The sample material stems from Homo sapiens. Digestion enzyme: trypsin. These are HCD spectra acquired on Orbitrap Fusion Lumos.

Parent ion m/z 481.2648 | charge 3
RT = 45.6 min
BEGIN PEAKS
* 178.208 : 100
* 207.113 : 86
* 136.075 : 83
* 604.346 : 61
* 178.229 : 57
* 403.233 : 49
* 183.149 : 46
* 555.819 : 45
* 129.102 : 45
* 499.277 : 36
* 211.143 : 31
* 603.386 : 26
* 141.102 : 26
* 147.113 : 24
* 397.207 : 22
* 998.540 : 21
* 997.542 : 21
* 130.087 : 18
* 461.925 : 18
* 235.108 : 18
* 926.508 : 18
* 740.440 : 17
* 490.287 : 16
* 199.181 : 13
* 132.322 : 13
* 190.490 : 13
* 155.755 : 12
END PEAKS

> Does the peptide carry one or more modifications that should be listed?
Yes. Modification entry: a diglycine remnant of ubiquitin on K11.

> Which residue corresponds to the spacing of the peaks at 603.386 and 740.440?
Gap 137.054: histidine (H), residue mass 137.059.

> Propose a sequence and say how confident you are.
1) AYPLADAHLTK(gg)K 99%

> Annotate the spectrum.
129.102 → y1-18
130.087 → y1-17
136.075 → imm(Y)
147.113 → y1
183.149 → int. PL-28
207.113 → a2
211.143 → int. PL
235.108 → b2
397.207 → int. PLAD
403.233 → y10^3+
499.277 → y8^2+
555.819 → y9^2+
603.386 → y4
604.346 → y10^2+
740.440 → y5
926.508 → y7
997.542 → y8
998.540 → y8 isotope